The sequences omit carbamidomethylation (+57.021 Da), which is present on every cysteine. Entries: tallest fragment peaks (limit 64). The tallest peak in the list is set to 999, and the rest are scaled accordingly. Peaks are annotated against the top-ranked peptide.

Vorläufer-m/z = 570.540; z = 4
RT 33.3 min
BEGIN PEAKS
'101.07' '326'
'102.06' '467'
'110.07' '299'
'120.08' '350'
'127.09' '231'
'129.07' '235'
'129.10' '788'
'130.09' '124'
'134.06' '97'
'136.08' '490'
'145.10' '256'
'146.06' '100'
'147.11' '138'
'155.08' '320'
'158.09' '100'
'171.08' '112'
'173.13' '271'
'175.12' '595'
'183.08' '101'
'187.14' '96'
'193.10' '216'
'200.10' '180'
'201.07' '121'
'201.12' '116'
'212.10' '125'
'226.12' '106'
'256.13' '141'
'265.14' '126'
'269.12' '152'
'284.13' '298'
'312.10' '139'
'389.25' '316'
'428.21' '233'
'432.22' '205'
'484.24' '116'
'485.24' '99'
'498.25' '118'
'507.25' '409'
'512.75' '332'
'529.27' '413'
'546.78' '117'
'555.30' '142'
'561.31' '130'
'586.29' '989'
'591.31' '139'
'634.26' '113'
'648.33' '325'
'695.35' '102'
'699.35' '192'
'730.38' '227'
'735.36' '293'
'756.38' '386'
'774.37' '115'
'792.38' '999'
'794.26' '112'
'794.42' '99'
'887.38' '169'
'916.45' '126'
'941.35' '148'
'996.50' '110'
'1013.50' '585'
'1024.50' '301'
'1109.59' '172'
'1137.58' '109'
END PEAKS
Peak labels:
175.12 y1
774.37 y6
158.09 y1-NH3
756.38 y6-H2O
101.07 immonium Q
102.06 immonium E
110.07 immonium H
Best match: VKCPPIGMESHRIEDNQIR
Assignment confidence: 60%
Lower-ranked matches: none found
Precursor neutral mass: 2278.131 Da

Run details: The sample under study is from Homo sapiens. The sample: material: fibroblast cells; treatment: interleukin 1-beta; extract: nuclear protein fraction; method: data-dependent LC-MS/MS, Q Exactive, label-free. Proteins were digested with trypsin. Fragment ions were generated by HCD.